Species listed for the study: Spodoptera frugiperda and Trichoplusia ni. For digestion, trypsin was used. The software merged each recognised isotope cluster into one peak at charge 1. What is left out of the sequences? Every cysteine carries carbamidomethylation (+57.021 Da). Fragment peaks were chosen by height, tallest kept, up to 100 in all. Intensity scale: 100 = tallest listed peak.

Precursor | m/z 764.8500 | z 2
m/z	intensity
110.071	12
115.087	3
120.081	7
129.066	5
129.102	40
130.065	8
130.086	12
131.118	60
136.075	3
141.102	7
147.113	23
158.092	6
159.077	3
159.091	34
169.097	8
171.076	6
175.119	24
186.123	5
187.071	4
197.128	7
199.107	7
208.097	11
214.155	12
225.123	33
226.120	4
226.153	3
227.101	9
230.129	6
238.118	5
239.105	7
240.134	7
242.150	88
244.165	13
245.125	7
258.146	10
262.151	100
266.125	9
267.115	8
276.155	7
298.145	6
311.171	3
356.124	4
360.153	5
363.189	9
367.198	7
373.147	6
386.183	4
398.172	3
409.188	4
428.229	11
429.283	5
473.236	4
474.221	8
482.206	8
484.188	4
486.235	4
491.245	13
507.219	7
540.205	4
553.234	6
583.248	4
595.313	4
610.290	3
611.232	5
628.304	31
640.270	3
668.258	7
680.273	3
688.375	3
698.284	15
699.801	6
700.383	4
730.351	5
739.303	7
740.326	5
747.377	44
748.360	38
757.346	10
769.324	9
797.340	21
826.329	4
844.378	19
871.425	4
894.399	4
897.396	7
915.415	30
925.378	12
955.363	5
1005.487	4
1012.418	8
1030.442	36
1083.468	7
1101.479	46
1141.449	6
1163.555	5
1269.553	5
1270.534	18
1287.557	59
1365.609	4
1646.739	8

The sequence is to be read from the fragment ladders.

For the precursor at m/z 764.8500 in charge state 2+, the neutral mass is 1527.685 Da.

y series, reading in from the C-terminus, initial value water plus a proton (19.018):
y1 147.113: +128.095 = K
y2 276.155: +129.042 = E
y3 363.189: +87.034 = S
y4 491.245: +128.056 = Q
y5 628.304: +137.059 = H
y6 757.346: +129.042 = E
y7 844.378: +87.032 = S
y8 915.415: +71.037 = A
y9 1030.442: +115.027 = D
y10 1101.479: +71.037 = A
y11 1287.557: +186.078 = W
End of the y ladder to MH+: 241.14 = possibly L/I + Q

b fragments, read from the N-terminus, starting with one proton (1.007):
b2 242.150: +241.143 = possibly L/I + Q
b3 428.229: +186.079 = W

Putting the steps together: (241.143 Da)WADASEHQSEK. This is not a full sequence.

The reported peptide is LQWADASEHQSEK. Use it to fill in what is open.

LQ accounts for the 241.143 gap (calc. 241.143).
Whole peptide: calculated 1527.695 Da, measured 1527.685.

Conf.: fairly confident, 90%
Fragment ions: 147.113 = y1 +K, 276.155 = y2 +E, 363.189 = y3 +S, 491.245 = y4 +Q, 628.304 = y5 +H, 757.346 = y6 +E, 844.378 = y7 +S, 915.415 = y8 +A, 1030.442 = y9 +D, 1101.479 = y10 +A, 1287.557 = y11 +W, 242.150 = b2 +LQ, 428.229 = b3 +W, 129.102 = y1-18, 130.086 = y1-17, 258.146 = y2-18, 473.236 = y4-18, 474.221 = y4-17, 610.290 = y5-18, 740.326 = y6-17, 1083.468 = y10-18, 1269.553 = y11-18, 1270.534 = y11-17, 699.801 = y12-17^2+, 225.123 = b2-17, 214.155 = a2, 159.077 = int AS, 187.071 = int AD, 266.125 = int HQ, 373.147 = int WAD, 386.183 = int QWA, 110.071 = imm. H, 159.091 = imm. W